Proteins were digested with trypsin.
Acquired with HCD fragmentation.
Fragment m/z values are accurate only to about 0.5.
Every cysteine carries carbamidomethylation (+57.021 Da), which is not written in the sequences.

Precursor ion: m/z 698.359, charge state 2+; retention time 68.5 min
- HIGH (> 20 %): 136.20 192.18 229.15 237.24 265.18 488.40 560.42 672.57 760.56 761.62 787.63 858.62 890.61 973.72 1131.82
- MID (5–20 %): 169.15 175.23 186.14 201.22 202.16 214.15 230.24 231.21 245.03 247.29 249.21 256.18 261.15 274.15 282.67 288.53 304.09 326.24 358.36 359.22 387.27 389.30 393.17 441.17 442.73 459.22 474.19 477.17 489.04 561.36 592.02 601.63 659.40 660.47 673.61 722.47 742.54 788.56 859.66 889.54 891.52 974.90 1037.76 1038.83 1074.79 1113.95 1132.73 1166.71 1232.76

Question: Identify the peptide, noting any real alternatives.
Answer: YTGTDADALTLVR 99%

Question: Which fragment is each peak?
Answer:
- y1, 175.23
- a2, 237.24
- b2-H2O, 247.29
- y2-H2O, 256.18
- b2, 265.18
- y2, 274.15
- b3-H2O, 304.09
- y3, 387.27
- y4, 488.40
- y5, 601.63
- y6, 672.57
- y6 13C, 673.61
- y7, 787.63
- y7 13C, 788.56
- y8, 858.62
- y8 13C, 859.66
- b9-H2O, 890.61
- b9-H2O 13C, 891.52
- y9, 973.72
- y9 13C, 974.90
- y10, 1074.79
- y11, 1131.82
- y11 13C, 1132.73
- y12, 1232.76

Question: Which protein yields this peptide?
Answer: Endoglucanase, putative (DR_0229, Q9RXS7), residues 314 to 326.

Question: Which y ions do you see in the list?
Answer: y1, y2, y3, y4, y5, y6, y7, y8, y9, y10, y11 and y12.